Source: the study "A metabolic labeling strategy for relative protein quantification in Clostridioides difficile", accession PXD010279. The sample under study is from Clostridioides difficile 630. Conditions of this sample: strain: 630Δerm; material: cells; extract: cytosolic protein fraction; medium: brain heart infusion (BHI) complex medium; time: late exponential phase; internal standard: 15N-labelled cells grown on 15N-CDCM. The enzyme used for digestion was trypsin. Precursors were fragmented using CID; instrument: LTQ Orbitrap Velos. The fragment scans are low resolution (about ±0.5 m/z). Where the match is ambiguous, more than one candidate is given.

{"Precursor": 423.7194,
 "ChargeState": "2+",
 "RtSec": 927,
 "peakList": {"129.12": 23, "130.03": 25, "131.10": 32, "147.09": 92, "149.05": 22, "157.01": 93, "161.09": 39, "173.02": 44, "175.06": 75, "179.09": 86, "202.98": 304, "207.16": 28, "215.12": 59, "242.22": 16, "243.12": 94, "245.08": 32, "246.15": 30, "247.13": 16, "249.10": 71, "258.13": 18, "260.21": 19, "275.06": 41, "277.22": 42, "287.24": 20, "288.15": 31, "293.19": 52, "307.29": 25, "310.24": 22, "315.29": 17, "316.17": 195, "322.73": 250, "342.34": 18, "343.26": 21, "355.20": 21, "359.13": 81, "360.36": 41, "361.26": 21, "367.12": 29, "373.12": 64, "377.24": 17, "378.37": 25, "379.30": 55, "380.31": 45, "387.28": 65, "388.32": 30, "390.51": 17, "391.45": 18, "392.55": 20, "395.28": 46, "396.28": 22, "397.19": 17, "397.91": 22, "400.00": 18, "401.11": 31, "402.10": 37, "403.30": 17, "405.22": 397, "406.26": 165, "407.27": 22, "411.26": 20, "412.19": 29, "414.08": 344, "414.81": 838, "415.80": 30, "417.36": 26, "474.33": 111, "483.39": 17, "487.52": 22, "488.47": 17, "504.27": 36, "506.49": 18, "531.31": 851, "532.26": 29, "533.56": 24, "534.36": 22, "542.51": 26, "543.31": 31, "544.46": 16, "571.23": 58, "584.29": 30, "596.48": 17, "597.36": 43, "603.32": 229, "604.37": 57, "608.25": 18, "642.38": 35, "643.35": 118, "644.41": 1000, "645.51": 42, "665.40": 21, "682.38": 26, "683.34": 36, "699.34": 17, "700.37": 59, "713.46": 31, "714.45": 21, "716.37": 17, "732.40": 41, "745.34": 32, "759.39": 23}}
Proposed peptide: SDLGNNVK
Certainty: high
Next best: none
Mods: none; Molecular formula: C34H59N11O14; Calculated mass: 845.4243 Da; Share of listed intensity explained: 53%; From protein: Bifunctional protein GlmU (glmU, Q181B4); Residues: 334-341; Protein's organism: Clostridioides difficile; Measured neutral mass: 845.424 Da
Annotation: y6 = 644.41 | y5 = 531.31 | prec-H2O++ = 414.81 | b2 = 202.98 | y6++ = 322.73 | b3 = 316.17 | y4 = 474.33 | y1 = 147.09 | a2 = 175.06 | b4 = 373.12 | b7 = 700.37 | y6 iso1 = 645.51 | b7-NH3 = 683.34 | a3 = 288.15 | b6-NH3 = 584.29 | y2 = 246.15 | y5 iso1 = 532.26 | b7-H2O = 682.38 | y1-H2O = 129.12 | y7 = 759.39 | b4-H2O = 355.20 | y3-NH3 = 343.26